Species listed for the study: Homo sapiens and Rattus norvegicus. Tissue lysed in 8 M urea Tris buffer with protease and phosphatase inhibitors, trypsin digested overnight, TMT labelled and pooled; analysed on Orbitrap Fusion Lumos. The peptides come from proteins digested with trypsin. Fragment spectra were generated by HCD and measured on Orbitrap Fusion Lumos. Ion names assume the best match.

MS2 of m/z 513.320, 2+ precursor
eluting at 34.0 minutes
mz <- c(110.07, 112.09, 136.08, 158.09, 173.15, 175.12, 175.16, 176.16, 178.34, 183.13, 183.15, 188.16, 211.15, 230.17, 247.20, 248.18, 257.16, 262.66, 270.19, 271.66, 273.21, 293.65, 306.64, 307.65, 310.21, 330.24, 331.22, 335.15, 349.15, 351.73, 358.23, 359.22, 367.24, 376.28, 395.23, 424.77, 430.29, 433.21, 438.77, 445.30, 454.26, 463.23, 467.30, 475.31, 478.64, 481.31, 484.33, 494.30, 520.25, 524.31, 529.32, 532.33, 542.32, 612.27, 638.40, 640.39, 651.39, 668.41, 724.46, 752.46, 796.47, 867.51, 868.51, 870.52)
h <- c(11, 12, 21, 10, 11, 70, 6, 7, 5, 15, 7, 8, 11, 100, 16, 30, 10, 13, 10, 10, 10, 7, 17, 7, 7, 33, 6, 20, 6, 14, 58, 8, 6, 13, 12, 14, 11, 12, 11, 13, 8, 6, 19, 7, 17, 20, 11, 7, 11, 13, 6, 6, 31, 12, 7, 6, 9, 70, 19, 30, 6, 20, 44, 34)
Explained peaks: 112.09 imm. R-NH3; 158.09 y1-NH3; 175.12 y1; 230.17 whole tag; 257.16 y2-NH3; 310.21 int PLV; 330.24 a1; 358.23 b1; 395.23 int PSPL; 467.30 y4-NH3; 484.33 y4; 494.30 int PSPLV; 524.31 b3-H2O; 542.32 b3; 651.39 y6-NH3; 668.41 y6; 724.46 a5; 752.46 b5
ID: [+229.1629]-QPSPLVR
ID confidence: 90%
Alternative assignments: none
Mods: a TMT 6/10/11-plex tag on the N-terminus
Formula: C43[13C]4H81N12[15N]O12
Calculated mass: 1024.6232 Da
Matched intensity: 48%
Protein match: Neogenin (NEO1, Q92859)
Measured neutral mass: 1024.625 Da
Order not shown by the fragments: P2-S3, P4-L5